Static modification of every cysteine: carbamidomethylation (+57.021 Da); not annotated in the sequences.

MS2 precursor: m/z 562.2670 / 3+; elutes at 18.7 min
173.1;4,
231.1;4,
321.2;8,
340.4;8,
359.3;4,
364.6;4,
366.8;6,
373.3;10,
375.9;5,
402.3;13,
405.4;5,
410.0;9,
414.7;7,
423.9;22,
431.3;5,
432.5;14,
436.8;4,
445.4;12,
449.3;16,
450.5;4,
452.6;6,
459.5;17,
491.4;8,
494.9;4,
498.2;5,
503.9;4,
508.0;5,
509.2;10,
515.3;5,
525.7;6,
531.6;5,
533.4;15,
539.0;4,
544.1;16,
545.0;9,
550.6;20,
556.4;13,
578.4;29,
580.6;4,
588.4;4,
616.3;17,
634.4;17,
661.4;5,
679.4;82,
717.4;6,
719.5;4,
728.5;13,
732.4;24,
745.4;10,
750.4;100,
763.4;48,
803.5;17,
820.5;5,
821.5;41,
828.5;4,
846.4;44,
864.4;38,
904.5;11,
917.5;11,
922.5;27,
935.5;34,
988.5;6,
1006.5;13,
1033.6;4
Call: KSSTETETAATEQSSK
Assignment confidence: almost certain
Other possibilities: n/a
Modifications: none
Formula: C66H113N19O32
Intensity explained: 77%
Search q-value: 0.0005
Precursor neutral mass: 1683.779 Da
Fragment assignments:
173.1;4 <?>,
231.1;4 <?>,
321.2;8 <y3>,
340.4;8 <y6^2>,
359.3;4 <?>,
364.6;4 <?>,
366.8;6 <?>,
373.3;10 <?>,
375.9;5 <y7^2>,
402.3;13 <y8-18^2>,
405.4;5 <?>,
410.0;9 <?>,
414.7;7 <?>,
423.9;22 <b8-18^2>,
431.3;5 <y4-18>,
432.5;14 <?>,
436.8;4 <?>,
445.4;12 <?>,
449.3;16 <y4>,
450.5;4 <y4 13C>,
452.6;6 <?>,
459.5;17 <b9-18^2>,
491.4;8 <?>,
494.9;4 <b10-18^2>,
498.2;5 <?>,
503.9;4 <b10^2>,
508.0;5 <?>,
509.2;10 <?>,
515.3;5 <b5-18>,
525.7;6 <?>,
531.6;5 <?>,
533.4;15 <b5>,
539.0;4 <?>,
544.1;16 <?>,
545.0;9 <?>,
550.6;20 <?>,
556.4;13 <parent-18^3>,
578.4;29 <y5>,
580.6;4 <?>,
588.4;4 <?>,
616.3;17 <b6-18>,
634.4;17 <b6>,
661.4;5 <y6-18>,
679.4;82 <y6>,
717.4;6 <b14-18^2>,
719.5;4 <?>,
728.5;13 <?>,
732.4;24 <y7-18>,
745.4;10 <b7-18>,
750.4;100 <y7>,
763.4;48 <b7>,
803.5;17 <y8-18>,
820.5;5 <?>,
821.5;41 <y8>,
828.5;4 <?>,
846.4;44 <b8-18>,
864.4;38 <b8>,
904.5;11 <y9-18>,
917.5;11 <b9-18>,
922.5;27 <y9>,
935.5;34 <b9>,
988.5;6 <b10-18>,
1006.5;13 <b10>,
1033.6;4 <?>

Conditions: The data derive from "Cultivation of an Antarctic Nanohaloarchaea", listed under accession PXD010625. Sample details: run type: fraction series; organism: Candidatus Nanohaloarchaeum antarcticus with Halorubrum lacusprofundi (enrichment co-culture); material: cells (whole cell protein extract); extract: SDS-PAGE gel slice, in-gel trypsin digest; fraction: gel slice 175-315 kDa. The digest was prepared with trypsin. The mass spectrometer was Orbitrap Fusion Lumos. The fragment scans are low resolution (about ±0.5 m/z).